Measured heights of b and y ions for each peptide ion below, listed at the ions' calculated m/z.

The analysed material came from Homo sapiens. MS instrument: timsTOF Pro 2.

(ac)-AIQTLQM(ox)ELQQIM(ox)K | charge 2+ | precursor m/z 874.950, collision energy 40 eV
456.2453,76 b_4
569.3293,47 b_5
697.3879,74 b_6
844.4233,100 b_7
905.4761,92 y_7
1052.5115,76 y_8
1180.5701,32 y_9

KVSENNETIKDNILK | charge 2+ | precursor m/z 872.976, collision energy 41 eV
487.3239,100 y_4
602.3508,73 y_5
730.4457,73 y_6
843.5298,63 y_7
1015.5055,47 b_9
1073.6201,41 y_9
1143.6005,90 b_10
1258.6273,36 b_11
1517.7805,43 y_13

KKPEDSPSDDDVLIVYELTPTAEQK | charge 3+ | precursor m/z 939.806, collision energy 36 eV
475.2511,31 y_4
483.2926,40 b_4
576.2988,35 y_5
590.2982,55 y_10++
598.3195,46 b_5
607.7622,60 b_11++
657.2964,43 b_12++
673.3516,75 y_6
713.8384,27 b_13++
770.3805,49 b_14++
774.3992,67 y_7
819.9147,100 b_15++
887.4833,35 y_8
901.4464,41 b_16++
965.9677,32 b_17++
984.4633,25 b_9
1016.5259,39 y_9
1022.5097,98 b_18++
1073.0336,44 b_19++
1121.5599,28 b_20++
1172.0837,39 b_21++
1179.5892,36 y_10
1391.7417,47 y_12
1638.8221,32 b_15

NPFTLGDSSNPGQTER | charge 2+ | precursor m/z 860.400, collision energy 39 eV
359.1714,21 b_3
405.2092,64 y_3
460.2191,66 b_4
573.3031,92 b_5
590.2892,69 y_5
630.3246,52 b_6
687.3420,50 y_6
745.3515,51 b_7
801.3849,100 y_7
888.4170,77 y_8
919.4156,24 b_9
975.4490,28 y_9
1033.4585,38 b_10
1090.4760,23 y_10
1147.4974,23 y_11
1260.5815,22 y_12
1361.6292,51 y_13

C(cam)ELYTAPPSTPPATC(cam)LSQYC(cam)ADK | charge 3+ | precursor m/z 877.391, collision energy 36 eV
333.1768,62 y_3
403.1646,50 b_3
566.2279,48 b_4
572.7417,51 y_9++
623.2656,76 y_10++
656.2708,10 y_5
667.2756,48 b_5
738.3127,73 b_6
755.8369,83 y_13++
784.3294,60 y_6
806.3607,100 y_14++
835.3655,60 b_7
871.3615,57 y_7
946.9295,82 y_17++
984.4455,75 y_8
1120.4979,28 b_10
1144.4762,40 y_9

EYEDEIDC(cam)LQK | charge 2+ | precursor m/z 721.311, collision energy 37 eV
275.1714,11 y_2
293.1132,25 b_2
388.2554,38 y_3
422.1558,22 b_3
537.1827,5 b_4
548.2861,41 y_4
663.3130,100 y_5
666.2253,20 b_5
776.3971,51 y_6
779.3094,14 b_6
894.3364,4 b_7
905.4397,31 y_7
1020.4666,43 y_8
1054.3669,6 b_8
1149.5093,30 y_9
1167.4510,9 b_9
1312.5725,7 y_10

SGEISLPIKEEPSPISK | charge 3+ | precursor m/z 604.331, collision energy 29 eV
274.1034,45 b_3
387.1874,40 b_4
444.2816,100 y_4
507.7769,44 y_9++
587.3035,17 b_6
612.8453,61 y_11++
628.3665,44 y_6
669.3874,95 y_12++
684.3563,62 b_7
712.9034,40 y_13++
769.4454,38 y_14++
833.9667,47 y_15++
886.4517,44 y_8
1014.5466,41 y_9
1224.6835,25 y_11

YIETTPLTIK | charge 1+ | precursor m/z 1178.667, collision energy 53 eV
571.3813,86 y_5
672.4291,78 y_6
773.4767,63 y_7
818.4294,56 b_7
902.5193,100 y_8
919.4771,67 b_8